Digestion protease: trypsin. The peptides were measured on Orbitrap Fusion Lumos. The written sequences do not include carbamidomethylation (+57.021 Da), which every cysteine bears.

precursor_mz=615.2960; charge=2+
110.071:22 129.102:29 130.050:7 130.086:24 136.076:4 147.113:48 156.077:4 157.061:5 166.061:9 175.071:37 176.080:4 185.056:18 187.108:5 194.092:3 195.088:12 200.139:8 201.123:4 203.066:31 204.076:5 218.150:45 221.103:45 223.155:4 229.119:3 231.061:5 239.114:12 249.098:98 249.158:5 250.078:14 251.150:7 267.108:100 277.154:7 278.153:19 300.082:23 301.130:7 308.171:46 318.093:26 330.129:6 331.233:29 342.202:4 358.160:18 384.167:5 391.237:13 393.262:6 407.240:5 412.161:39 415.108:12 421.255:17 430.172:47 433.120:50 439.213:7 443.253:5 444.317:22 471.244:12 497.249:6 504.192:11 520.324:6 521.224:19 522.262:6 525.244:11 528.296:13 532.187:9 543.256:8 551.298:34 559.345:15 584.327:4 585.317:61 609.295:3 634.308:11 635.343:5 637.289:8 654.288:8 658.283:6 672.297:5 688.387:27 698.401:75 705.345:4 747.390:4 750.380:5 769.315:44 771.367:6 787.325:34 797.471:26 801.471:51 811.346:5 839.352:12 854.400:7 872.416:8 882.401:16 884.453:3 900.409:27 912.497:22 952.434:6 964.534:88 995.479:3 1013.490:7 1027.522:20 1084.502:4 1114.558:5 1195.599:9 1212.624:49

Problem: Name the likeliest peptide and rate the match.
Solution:
#1 DSDDVLGHIMK (99%)

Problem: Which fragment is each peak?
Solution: 147.113 y(1) | 278.153 y(2) | 391.237 y(3) | 528.296 y(4) | 585.317 y(5) | 698.401 y(6) | 797.471 y(7) | 912.497 y(8) | 1027.522 y(9) | 1114.558 y(10) | 203.066 b(2) | 318.093 b(3) | 433.120 b(4) | 532.187 b(5) | 839.352 b(8) | 952.434 b(9) | 129.102 y(1)-18 | 130.086 y(1)-17 | 185.056 b(2)-18 | 300.082 b(3)-18 | 415.108 b(4)-18 | 175.071 a(2) | 504.192 a(5) | 308.171 internal LGH | 330.129 internal DDV | 407.240 internal VLGH | 421.255 internal LGHI | 439.213 internal GHIM | 110.071 immonium H

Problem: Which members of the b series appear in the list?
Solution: b2, b3, b4, b5, b8 and b9.

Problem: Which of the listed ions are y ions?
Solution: y1, y2, y3, y4, y5, y6, y7, y8, y9 and y10.

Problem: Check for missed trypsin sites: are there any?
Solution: None were missed.